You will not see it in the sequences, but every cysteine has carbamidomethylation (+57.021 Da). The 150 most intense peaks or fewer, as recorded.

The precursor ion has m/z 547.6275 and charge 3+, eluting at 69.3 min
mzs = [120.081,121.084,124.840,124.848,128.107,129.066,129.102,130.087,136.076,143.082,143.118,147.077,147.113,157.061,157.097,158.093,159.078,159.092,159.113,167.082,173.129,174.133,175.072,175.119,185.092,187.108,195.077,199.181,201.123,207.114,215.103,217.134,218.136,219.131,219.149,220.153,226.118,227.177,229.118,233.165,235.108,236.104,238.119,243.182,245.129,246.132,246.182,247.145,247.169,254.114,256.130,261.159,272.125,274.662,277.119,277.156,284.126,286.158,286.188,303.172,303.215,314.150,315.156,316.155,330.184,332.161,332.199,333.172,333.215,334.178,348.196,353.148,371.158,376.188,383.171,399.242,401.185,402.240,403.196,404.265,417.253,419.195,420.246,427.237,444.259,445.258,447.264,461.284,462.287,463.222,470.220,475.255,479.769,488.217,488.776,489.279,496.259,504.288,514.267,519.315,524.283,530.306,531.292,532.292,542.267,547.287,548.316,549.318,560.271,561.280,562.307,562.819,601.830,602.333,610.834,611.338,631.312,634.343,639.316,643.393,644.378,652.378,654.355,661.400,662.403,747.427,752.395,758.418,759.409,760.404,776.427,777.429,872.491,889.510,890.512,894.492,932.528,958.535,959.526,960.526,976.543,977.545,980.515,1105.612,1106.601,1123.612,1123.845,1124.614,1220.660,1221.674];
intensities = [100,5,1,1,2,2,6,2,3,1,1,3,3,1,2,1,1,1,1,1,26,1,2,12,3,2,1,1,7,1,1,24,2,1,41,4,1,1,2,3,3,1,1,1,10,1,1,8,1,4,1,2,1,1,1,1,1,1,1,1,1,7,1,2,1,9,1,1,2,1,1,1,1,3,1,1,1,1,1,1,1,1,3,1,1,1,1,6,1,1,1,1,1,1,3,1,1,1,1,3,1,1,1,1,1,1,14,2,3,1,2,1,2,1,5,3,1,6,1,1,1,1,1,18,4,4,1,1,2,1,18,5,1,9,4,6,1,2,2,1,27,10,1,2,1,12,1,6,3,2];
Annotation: 175.119 = y1 +R | 303.215 = y2 +K | 404.265 = y3 +T | 461.284 = y4 +G | 274.662 = y5^2 +S | 661.400 = y6 +L | 776.427 = y7 +D | 889.510 = y8 +L | 445.258 = y8^2 | 976.543 = y9 +S | 488.776 = y9^2 | 1123.612 = y10 +F | 562.307 = y10^2 | 1220.660 = y11 +P | 610.834 = y11^2 | 654.355 = y12^2 +S | 247.145 = b2 +FV | 158.093 = y1-NH3 | 286.188 = y2-NH3 | 444.259 = y4-NH3 | 530.306 = y5-H2O | 531.292 = y5-NH3 | 643.393 = y6-H2O | 644.378 = y6-NH3 | 758.418 = y7-H2O | 872.491 = y8-NH3 | 958.535 = y9-H2O | 479.769 = y9-H2O^2 | 1105.612 = y10-H2O | 601.830 = y11-H2O^2 | 403.196 = b4-H2O | 219.149 = a2 | 147.077 = int(SS-CO) | 157.061 = int(SS-H2O) | 157.097 = int(SP-CO) | 159.078 = int(GT) | 159.113 = int(VS-CO) | 167.082 = int(SP-H2O) | 173.129 = int(SL-CO) | 175.072 = int(SS) | 185.092 = int(SP) | 187.108 = int(VS) | 201.123 = int(SL) | 207.114 = int(FS-CO) | 217.134 = int(PF-CO) | 229.118 = int(LD) | 235.108 = int(FS) | 245.129 = int(PF) | 254.114 = int(SSP-H2O) | 272.125 = int(SSP) | 314.150 = int(SPF-H2O) | 332.161 = int(SPF) | 419.195 = int(SSPF) | 463.222 = int(FSLD) | 560.271 = int(PFSLD) | 120.081 = Imm-F | 121.084 = Imm-F M+1 | 174.133 = int(SL-CO) M+1 | 218.136 = int(PF-CO) M+1 | 220.153 = a2 M+1 | 246.132 = int(PF) M+1 | 315.156 = int(SPF-H2O) M+1 | 462.287 = y4 M+1 | 489.279 = y9^2 M+1 | 532.292 = y5-NH3 M+1 | 602.333 = y11-H2O^2 M+1 | 611.338 = y11^2 M+1 | 662.403 = y6 M+1 | 777.429 = y7 M+1 | 890.512 = y8 M+1 | 977.545 = y9 M+1 | 1124.614 = y10 M+1 | 1221.674 = y11 M+1
Proposed sequence: FVSSPFSLDLSGTKR, near certain
Molecular formula: C74H117N19O23 | Share of listed intensity explained: 81% | Measured neutral mass: 1639.861 Da

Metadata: Proteins were proteolysed with trypsin. Measured on Q Exactive (HCD).